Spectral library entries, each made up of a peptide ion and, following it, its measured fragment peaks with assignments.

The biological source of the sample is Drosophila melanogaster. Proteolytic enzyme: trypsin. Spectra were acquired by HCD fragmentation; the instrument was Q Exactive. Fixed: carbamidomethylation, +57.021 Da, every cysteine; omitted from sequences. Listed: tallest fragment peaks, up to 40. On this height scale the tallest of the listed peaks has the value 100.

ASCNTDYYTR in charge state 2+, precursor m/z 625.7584
105.066 26
111.055 10
131.082 30 a2+
133.043 77 immonium C(cam)
136.075 23 immonium Y
144.862 10
158.091 14 y1-NH3+
159.077 22 b2+
163.077 10
168.013 12
171.990 11
175.118 49 y1+
210.086 13
216.095 12 NT internal
227.105 10
230.058 20
258.053 12
275.081 15 CN internal
276.165 24 y2+
301.096 27 b3-H2O+
303.774 27
312.101 11
331.123 11 NTD internal
336.110 11
422.200 14 y3-NH3+
439.228 32 y3+
490.261 34
502.321 15
508.272 19
526.280 21
602.293 100 y4+
717.317 39 y5+
800.362 11
818.365 38 y6+
819.358 12
827.172 9
915.387 36 y7-NH3+
932.412 44 y7+
1030.617 11
1092.447 18 y8+
Est. probability: 0.99

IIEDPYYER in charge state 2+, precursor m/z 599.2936
103.124 3
112.088 4 immonium R-NH3
115.087 3
129.103 9
136.076 9 immonium Y
157.134 6
158.093 6 y1-NH3+
175.118 33 y1+
175.133 3
183.113 3
185.128 11
186.088 6
199.180 50 a2+
211.144 3
215.139 3
227.176 8 b2+
227.409 4
233.129 10 PY-CO internal
257.124 4
261.123 13 PY internal
265.121 3
287.135 4 y2-NH3+
293.114 4 YE internal
303.750 3
304.161 5 y2+
325.188 4
424.188 4 PYY internal
447.269 3
448.271 15
450.199 7 y3-NH3+
467.225 5 y3+
505.238 3
519.311 4
630.288 3 y4+
710.319 9 y5-NH3+
715.371 23
727.339 100 y5+
739.445 6
971.406 7 y7+
1013.522 3
Est. probability: 0.99